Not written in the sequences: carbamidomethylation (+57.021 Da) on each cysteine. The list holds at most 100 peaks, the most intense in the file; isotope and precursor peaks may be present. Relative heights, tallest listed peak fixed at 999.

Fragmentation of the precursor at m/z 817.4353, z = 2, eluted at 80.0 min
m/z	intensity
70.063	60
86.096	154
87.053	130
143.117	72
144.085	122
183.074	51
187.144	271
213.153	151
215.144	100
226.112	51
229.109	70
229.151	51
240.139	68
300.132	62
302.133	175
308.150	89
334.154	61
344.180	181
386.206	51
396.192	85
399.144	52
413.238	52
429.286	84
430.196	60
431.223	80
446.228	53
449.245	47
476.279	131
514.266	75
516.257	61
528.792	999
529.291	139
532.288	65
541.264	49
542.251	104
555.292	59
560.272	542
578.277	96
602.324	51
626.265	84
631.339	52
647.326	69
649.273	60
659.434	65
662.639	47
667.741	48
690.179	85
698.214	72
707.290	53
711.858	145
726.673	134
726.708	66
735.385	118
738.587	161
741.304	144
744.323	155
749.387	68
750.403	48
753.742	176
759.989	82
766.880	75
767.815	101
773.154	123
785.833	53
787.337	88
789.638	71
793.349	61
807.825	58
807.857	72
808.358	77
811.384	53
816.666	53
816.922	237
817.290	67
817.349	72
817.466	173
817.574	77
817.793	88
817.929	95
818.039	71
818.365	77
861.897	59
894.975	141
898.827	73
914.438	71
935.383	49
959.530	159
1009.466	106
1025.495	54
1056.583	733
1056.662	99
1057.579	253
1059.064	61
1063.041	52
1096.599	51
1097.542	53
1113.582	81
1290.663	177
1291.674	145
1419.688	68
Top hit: TIESFPPIVFAGEAR
Confidence in the match: 0.99
Modified residues: none
Elemental formula: C76H116N18O22
Calculated mass: 1632.8512 Da
Error: +3.0 ppm
Backbone bonds with an ion: 5 of 14
Observed mass: 1632.856 Da
Marked peaks: imm(P) = 70.063, imm(L/I) = 86.096, a2 = 187.144, b3 = 344.180, y10^2 = 528.792, y10^2+i = 529.291, b5-H2O = 560.272, b5 = 578.277, y11^2 = 602.324, y7 = 749.387, y9 = 959.530, y10 = 1056.583, y10+i = 1057.579, b10-H2O = 1113.582, y12 = 1290.663, y12+i = 1291.674

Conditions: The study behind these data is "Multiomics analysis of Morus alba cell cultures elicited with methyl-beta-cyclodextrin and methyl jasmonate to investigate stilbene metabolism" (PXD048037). The sample material stems from Morus alba. Experimental condition: material: suspension culture cells; extract: total protein, phenol extraction, tryptic digest; time: 48 h. Protease used: trypsin. The spectra come from 6550 iFunnel Q-TOF LC/MS, and fragmentation was by CID.